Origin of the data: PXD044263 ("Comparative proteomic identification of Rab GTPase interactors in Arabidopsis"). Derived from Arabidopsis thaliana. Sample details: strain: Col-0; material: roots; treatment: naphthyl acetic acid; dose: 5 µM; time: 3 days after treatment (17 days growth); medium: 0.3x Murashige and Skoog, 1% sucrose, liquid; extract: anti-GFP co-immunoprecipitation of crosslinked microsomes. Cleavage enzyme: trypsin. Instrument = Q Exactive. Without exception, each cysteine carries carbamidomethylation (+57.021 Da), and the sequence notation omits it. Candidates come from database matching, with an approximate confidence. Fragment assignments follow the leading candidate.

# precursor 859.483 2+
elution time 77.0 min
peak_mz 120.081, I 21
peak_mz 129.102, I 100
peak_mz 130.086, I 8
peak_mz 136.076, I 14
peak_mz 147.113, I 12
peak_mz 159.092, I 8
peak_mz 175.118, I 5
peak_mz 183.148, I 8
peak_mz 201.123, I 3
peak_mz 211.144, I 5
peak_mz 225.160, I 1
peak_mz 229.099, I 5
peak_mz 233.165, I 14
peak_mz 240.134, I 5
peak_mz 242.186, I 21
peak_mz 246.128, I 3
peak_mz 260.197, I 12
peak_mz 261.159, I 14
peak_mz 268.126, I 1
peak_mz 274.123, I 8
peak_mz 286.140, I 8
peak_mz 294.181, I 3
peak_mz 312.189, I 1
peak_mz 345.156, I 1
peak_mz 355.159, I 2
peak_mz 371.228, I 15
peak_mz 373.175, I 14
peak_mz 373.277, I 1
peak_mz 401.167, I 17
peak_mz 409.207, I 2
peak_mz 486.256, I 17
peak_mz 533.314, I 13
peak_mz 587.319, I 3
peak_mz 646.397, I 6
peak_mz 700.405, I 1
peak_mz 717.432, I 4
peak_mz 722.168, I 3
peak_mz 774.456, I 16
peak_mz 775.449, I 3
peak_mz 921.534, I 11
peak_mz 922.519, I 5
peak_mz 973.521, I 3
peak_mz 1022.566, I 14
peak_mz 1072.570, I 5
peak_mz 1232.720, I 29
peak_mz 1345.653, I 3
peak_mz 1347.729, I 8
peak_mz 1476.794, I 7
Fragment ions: 147.113 is y1 | 260.197 is y2 | 373.277 is y3 | 533.314 is y4 | 646.397 is y5 | 717.432 is y6 | 774.456 is y7 | 921.534 is y8 | 1022.566 is y9 | 1232.720 is y11 | 1347.729 is y12 | 1476.794 is y13 | 242.186 is b2 | 371.228 is b3 | 486.256 is b4 | 1072.570 is b10 | 129.102 is y1-H2O | 130.086 is y1-NH3 | 700.405 is y6-NH3 | 225.160 is b2-NH3 | 183.148 is internal PL-CO | 211.144 is internal PL | 246.128 is internal LC-CO | 274.123 is internal LC | 355.159 is internal KED-H2O | 373.175 is internal KED | 587.319 is internal PLTFGA | 120.081 is imm. F
Top hit: LKEDPLTFGALCILK (confidence 0.99)
Formula: C79H132N18O22S; Measured neutral mass: 1716.951 Da; Order not shown by the fragments: L1-K2, P5-L6